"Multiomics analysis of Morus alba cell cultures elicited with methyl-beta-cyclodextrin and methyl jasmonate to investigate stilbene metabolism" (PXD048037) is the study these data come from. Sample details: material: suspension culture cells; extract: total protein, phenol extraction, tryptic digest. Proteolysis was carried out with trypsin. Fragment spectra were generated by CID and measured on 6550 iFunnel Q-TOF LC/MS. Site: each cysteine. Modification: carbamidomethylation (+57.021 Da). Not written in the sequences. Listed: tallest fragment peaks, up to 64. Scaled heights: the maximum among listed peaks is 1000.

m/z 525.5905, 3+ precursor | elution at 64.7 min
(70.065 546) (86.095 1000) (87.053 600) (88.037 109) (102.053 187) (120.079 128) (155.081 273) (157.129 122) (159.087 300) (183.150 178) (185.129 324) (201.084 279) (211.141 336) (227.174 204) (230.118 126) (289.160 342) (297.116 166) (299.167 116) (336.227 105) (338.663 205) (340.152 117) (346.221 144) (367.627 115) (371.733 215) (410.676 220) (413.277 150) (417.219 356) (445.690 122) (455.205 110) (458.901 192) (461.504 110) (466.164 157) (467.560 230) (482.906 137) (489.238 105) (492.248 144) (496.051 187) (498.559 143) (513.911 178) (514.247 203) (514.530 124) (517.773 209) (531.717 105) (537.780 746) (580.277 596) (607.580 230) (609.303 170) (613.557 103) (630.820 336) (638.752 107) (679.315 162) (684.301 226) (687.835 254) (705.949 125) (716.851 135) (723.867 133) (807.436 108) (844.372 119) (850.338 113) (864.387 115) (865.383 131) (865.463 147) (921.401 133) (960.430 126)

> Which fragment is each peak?
y2 +NR = 289.160; y3 +Q = 417.219; y4 +Y = 580.277; y8 2+ = 537.780; y9 2+ +W = 630.820; y10 2+ +N = 687.835; b2 +EA = 201.084; y10-NH3 2+ = 679.315; b3-H2O = 297.116; b7-H2O = 864.387; b7-NH3 = 865.383; b8-H2O 2+ = 489.238; a1 = 102.053; L/I immonium = 86.095; N immonium = 87.053

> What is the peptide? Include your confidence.
EANWMHILYQNR (prob. 99%)

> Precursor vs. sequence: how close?
The calculated value is m/z 525.5893, and the resulting error is +2.3 ppm.

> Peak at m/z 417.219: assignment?
The annotation at m/z 417.219 is y3, which stands for the last 3 residues (QNR), charge 1+.

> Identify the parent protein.
Nuclear pore complex protein NUP35 (L484_026260, W9RV02, Morus notabilis), residues 219 to 230.

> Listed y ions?
y2, y3, y4, y8, y9 and y10.